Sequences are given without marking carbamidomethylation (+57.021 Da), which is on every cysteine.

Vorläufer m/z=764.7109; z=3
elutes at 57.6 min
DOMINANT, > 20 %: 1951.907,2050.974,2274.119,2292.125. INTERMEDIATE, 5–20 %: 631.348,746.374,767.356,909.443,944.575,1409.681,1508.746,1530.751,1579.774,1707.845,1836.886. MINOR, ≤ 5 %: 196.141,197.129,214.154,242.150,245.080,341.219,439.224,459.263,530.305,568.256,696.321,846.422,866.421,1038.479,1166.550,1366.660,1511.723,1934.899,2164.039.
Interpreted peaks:
2292.13 → prec+
2050.97 → y18+
1951.91 → y17+
631.35 → y6+
909.44 → y8+
767.36 → b7-NH3+
1579.77 → y14+
1409.68 → y12+
1836.89 → y16+
746.37 → y7+
1707.85 → y15+
1508.75 → y13+
214.15 → a2+
530.31 → y5+
242.15 → b2+
2164.04 → y19+
1038.48 → y9+
568.26 → b5-NH3+
1166.55 → y10+
1366.66 → b12-NH3+
1934.90 → y17-NH3+
866.42 → b8-NH3+
459.26 → y4+
341.22 → b3+
696.32 → b6-NH3+
439.22 → b4-NH3+
Putative peptide: QLVDEQAVSRQEYDTAVANR
Posterior probability: 99%
Close rivals: -
Modifications: none
Calculated monoisotopic mass: 2291.1142 Da
Intensity explained: 75%
Cleavages seen: 15 of 19
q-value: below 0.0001

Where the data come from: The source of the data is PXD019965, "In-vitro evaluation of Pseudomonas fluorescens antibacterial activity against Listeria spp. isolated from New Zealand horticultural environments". Material from Pseudomonas fluorescens was analysed. Proteolysis was carried out with trypsin. The instrument was TripleTOF 6600.